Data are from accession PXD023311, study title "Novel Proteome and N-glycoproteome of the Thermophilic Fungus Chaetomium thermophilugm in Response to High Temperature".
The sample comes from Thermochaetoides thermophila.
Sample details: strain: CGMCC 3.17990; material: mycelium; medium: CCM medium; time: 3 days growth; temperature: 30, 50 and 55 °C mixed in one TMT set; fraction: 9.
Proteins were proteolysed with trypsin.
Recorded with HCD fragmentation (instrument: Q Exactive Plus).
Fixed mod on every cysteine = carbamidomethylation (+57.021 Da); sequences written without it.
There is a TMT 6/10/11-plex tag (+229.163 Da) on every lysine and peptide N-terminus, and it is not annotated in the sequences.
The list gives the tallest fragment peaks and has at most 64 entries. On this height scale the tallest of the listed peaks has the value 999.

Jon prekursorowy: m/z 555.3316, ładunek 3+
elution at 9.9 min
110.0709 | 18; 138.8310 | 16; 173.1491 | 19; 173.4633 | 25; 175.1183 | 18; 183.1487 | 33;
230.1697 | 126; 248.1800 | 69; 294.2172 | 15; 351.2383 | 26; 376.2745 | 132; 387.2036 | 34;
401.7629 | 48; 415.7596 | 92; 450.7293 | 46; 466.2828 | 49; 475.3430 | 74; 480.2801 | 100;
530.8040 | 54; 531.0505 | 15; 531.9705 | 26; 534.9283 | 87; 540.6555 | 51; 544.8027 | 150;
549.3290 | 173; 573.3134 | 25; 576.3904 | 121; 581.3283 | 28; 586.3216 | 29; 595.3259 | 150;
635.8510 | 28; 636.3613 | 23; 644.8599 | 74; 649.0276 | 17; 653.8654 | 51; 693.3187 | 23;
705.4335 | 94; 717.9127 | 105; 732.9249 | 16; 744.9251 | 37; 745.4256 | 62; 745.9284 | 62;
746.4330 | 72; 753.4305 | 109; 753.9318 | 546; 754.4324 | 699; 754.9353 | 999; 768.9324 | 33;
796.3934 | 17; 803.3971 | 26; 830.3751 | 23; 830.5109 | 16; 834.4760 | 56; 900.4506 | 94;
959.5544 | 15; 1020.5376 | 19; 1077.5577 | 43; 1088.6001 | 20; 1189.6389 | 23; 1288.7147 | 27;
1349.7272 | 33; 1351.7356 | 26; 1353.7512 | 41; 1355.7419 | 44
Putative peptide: KGGEEETVK
How sure: near certain, 99%
Mods: only the fixed ones; Calculated monoisotopic mass: 1662.9761 Da; Matched intensity: 30%; Order taken from the database: none
Annotated peaks: 230.1697: whole tag; 294.2172: b1++; 351.2383: b3++; 376.2745: y1; 415.7596: b4++; 475.3430: y2; 480.2801: b5++; 544.8027: b6++; 549.3290: prec-H2O+++; 576.3904: y3; 586.3216: b7-H2O++; 595.3259: b7++; 635.8510: b8-H2O++; 644.8599: b8++; 705.4335: y4; 830.5109: b4; 834.4760: y5; 959.5544: b5; 1020.5376: y7; 1077.5577: y8; 1088.6001: b6; 1189.6389: b7; 1288.7147: b8